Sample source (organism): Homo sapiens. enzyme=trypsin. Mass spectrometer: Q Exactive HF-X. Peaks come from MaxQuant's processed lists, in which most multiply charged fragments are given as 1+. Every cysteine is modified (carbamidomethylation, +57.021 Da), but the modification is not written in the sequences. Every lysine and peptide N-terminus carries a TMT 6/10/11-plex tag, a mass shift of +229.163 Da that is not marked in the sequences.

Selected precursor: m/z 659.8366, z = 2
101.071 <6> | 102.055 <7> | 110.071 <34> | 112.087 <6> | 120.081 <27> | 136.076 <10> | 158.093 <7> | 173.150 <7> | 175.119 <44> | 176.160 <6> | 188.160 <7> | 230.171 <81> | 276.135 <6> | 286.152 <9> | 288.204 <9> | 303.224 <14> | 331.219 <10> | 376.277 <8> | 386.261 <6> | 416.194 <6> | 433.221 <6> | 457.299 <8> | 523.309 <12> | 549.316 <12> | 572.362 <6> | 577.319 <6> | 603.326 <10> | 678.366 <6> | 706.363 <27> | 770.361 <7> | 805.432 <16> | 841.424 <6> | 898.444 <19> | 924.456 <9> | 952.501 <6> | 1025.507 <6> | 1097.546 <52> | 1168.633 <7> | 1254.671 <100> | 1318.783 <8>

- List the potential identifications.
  {"TM[Oxidation]YEVFQR": 0.99}

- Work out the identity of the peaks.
  101.071 is imm Q | 102.055 is imm E | 112.087 is imm R-NH3 | 120.081 is imm F | 136.076 is imm Y | 158.093 is y1-NH3 | 175.119 is y1 | 230.171 is tag ion | 286.152 is y2-NH3 | 303.224 is a1 | 331.219 is b1 | 433.221 is y3-NH3 | 549.316 is y4 | 577.319 is b3-CH4SO | 706.363 is b4-CH4SO | 770.361 is b4 | 805.432 is b5-CH4SO | 841.424 is y6 | 924.456 is y7-CH4SO | 952.501 is b6-CH4SO

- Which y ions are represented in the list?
  y1, y4 and y6.

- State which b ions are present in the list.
  b1 and b4.

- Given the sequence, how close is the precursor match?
  Theoretical m/z 659.8368; mass error -0.3 ppm.

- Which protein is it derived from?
  Long-chain-fatty-acid--CoA ligase 5 (ACSL5, Q9ULC5), residues 76 to 83.